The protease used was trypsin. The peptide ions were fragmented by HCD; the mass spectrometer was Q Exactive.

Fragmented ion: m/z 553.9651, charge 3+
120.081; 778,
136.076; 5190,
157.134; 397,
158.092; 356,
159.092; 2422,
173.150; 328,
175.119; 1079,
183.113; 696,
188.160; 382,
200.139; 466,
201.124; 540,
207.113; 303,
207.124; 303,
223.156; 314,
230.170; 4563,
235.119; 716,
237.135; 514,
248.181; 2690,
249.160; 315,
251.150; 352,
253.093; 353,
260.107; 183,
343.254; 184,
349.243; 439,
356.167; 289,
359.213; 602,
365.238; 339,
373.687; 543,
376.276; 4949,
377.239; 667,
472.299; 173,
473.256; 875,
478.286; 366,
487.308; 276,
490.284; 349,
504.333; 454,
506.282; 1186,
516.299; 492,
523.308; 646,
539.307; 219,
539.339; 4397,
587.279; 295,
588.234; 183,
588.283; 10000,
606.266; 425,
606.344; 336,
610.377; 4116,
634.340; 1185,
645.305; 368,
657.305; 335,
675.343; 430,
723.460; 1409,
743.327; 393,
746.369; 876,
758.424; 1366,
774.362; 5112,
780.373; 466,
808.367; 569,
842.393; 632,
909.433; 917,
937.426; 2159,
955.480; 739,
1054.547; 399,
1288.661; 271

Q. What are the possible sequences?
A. [TMT6plex]-ENDWYLAYK[TMT6plex]
Match confidence: 99%
Other candidates: -

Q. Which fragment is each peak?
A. imm(Y) at 136.076 | imm(W) at 159.092 | intact tag at 230.170 | b1 at 359.213 | y1 at 376.276 | b2 at 473.256 | y2 at 539.339 | b3 at 588.283 | y3 at 610.377 | y4 at 723.460 | a4 at 746.369 | b4 at 774.362 | a5 at 909.433 | b5 at 937.426

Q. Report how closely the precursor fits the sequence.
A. The calculated value is m/z 553.9643, and the resulting error is +1.5 ppm.

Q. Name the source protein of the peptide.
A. DNA mismatch repair protein Msh2 (MSH2, P43246), residues 114 to 122.